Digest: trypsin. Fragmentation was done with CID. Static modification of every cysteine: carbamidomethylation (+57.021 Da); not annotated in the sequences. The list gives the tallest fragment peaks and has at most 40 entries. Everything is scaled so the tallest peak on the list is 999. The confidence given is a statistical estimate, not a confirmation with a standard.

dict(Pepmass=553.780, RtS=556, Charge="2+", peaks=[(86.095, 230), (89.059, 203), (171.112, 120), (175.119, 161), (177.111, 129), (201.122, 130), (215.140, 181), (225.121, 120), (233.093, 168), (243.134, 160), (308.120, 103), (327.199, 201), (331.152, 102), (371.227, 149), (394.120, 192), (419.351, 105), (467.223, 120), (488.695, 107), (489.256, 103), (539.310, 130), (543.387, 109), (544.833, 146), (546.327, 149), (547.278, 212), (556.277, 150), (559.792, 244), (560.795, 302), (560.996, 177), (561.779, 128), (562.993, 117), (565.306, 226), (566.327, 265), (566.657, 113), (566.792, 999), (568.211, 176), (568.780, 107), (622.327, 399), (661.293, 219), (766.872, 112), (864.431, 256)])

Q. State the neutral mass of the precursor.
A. The m/z less the proton mass (1.00728), all multiplied by 2, is 1105.545 Da.

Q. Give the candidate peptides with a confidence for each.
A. ELGNAGYQVR
Est. probability: 90%

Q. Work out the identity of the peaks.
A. 86.095 -> imm. L/I; 175.119 -> y1; 215.140 -> a2; 225.121 -> b2-H2O; 243.134 -> b2; 467.223 -> b5-H2O; 489.256 -> y9++; 565.306 -> y4; 622.327 -> y5; 864.431 -> y8